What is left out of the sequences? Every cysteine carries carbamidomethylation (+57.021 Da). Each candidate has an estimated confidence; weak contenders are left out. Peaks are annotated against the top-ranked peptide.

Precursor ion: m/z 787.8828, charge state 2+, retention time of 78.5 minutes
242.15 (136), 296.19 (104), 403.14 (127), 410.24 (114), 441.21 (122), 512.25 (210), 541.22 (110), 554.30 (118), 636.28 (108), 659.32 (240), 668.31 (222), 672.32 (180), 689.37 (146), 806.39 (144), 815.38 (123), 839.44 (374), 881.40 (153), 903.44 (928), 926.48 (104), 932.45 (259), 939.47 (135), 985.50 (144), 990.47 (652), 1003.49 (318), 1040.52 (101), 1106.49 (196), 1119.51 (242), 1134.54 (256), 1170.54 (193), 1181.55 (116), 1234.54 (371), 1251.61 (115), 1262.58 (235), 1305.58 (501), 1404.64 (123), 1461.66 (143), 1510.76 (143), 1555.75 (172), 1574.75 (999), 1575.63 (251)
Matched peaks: 1574.75 [precursor], 903.44 [y7], 990.47 [y8], 1305.58 [y11], 839.44 [y7-CH4SO], 1234.54 [y10], 1134.54 [b11], 1119.51 [y9], 659.32 [y5], 512.25 [y4], 1170.54 [y10-CH4SO], 672.32 [b7], 806.39 [y6], 1461.66 [y13], 403.14 [int(ADES)], 1404.64 [y12], 441.21 [y3], 926.48 [y8-CH4SO]
Suggested sequence: IGVADESPFFAM(ox)FK
Estimated probability: 99%
Modified residues: oxidation on M12
Calculated monoisotopic mass: 1573.7487 Da
Mass error: +1.5 ppm
Share of listed intensity explained: 63%
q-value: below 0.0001

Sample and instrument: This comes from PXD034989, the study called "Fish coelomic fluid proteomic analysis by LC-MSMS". Protein digestion was performed with trypsin. Recorded on timsTOF Pro.